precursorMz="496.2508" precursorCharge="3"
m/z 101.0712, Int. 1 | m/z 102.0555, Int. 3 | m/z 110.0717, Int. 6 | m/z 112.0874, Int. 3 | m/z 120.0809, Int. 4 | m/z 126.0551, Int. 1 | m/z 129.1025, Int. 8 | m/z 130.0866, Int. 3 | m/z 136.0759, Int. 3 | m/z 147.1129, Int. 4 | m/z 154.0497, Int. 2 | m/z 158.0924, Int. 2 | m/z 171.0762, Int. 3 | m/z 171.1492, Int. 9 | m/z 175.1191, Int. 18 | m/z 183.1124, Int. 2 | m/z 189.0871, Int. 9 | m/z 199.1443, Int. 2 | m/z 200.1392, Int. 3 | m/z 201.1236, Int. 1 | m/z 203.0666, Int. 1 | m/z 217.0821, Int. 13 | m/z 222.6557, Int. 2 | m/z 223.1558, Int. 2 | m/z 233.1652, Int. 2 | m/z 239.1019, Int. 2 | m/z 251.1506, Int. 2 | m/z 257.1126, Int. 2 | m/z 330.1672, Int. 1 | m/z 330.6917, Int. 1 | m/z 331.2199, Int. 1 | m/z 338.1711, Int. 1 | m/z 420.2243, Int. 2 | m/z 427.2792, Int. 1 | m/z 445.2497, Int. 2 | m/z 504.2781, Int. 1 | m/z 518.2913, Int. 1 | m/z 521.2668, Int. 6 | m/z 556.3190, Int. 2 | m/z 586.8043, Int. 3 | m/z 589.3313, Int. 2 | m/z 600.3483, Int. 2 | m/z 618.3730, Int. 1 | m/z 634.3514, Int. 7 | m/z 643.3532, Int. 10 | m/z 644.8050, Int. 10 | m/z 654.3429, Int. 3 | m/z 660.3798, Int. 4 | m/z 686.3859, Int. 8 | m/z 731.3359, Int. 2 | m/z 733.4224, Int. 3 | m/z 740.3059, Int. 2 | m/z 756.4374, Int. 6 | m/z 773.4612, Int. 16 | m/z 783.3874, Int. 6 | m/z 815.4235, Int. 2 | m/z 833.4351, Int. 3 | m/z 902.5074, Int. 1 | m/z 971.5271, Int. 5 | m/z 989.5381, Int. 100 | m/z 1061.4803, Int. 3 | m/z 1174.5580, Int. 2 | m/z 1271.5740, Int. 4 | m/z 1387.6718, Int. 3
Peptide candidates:
1. VVNLYDEHGERR (0.99)
Mods: none
Molecular formula: C63H99N21O21
Calculated mass: 1485.7324 Da
Matched intensity: 24%
Cleavages seen: 9 of 11
Organism: Trypanosoma brucei
Residues the ladder does not order: H8-E10
Fragment annotation:
m/z 101.0712, Int. 1 = none | m/z 102.0555, Int. 3 = E immonium | m/z 110.0717, Int. 6 = H immonium | m/z 112.0874, Int. 3 = R-NH3 immonium | m/z 120.0809, Int. 4 = none | m/z 126.0551, Int. 1 = none | m/z 129.1025, Int. 8 = none | m/z 130.0866, Int. 3 = none | m/z 136.0759, Int. 3 = Y immonium | m/z 147.1129, Int. 4 = none | m/z 154.0497, Int. 2 = none | m/z 158.0924, Int. 2 = y1-NH3 | m/z 171.0762, Int. 3 = none | m/z 171.1492, Int. 9 = a2 | m/z 175.1191, Int. 18 = y1 | m/z 183.1124, Int. 2 = none | m/z 189.0871, Int. 9 = none | m/z 199.1443, Int. 2 = b2 | m/z 200.1392, Int. 3 = none | m/z 201.1236, Int. 1 = none | m/z 203.0666, Int. 1 = none | m/z 217.0821, Int. 13 = none | m/z 222.6557, Int. 2 = none | m/z 223.1558, Int. 2 = none | m/z 233.1652, Int. 2 = none | m/z 239.1019, Int. 2 = none | m/z 251.1506, Int. 2 = none | m/z 257.1126, Int. 2 = none | m/z 330.1672, Int. 1 = none | m/z 330.6917, Int. 1 = none | m/z 331.2199, Int. 1 = y2 | m/z 338.1711, Int. 1 = none | m/z 420.2243, Int. 2 = none | m/z 427.2792, Int. 1 = none | m/z 445.2497, Int. 2 = none | m/z 504.2781, Int. 1 = none | m/z 518.2913, Int. 1 = none | m/z 521.2668, Int. 6 = none | m/z 556.3190, Int. 2 = none | m/z 586.8043, Int. 3 = none | m/z 589.3313, Int. 2 = b5 | m/z 600.3483, Int. 2 = none | m/z 618.3730, Int. 1 = none | m/z 634.3514, Int. 7 = none | m/z 643.3532, Int. 10 = none | m/z 644.8050, Int. 10 = y10++ | m/z 654.3429, Int. 3 = y5 | m/z 660.3798, Int. 4 = none | m/z 686.3859, Int. 8 = none | m/z 731.3359, Int. 2 = none | m/z 733.4224, Int. 3 = none | m/z 740.3059, Int. 2 = none | m/z 756.4374, Int. 6 = none | m/z 773.4612, Int. 16 = none | m/z 783.3874, Int. 6 = y6 | m/z 815.4235, Int. 2 = none | m/z 833.4351, Int. 3 = none | m/z 902.5074, Int. 1 = none | m/z 971.5271, Int. 5 = none | m/z 989.5381, Int. 100 = none | m/z 1061.4803, Int. 3 = y8 | m/z 1174.5580, Int. 2 = y9 | m/z 1271.5740, Int. 4 = y10-NH3 | m/z 1387.6718, Int. 3 = y11

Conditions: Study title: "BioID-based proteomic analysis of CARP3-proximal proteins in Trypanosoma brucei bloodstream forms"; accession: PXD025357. The analysed material came from Trypanosoma brucei. The sample: material: cells; time: bloodstream form. The proteins underwent trypsin digestion. Data were collected on Q Exactive. Multiply charged fragments may be listed at their singly charged m/z, since the data were charge-deconvoluted.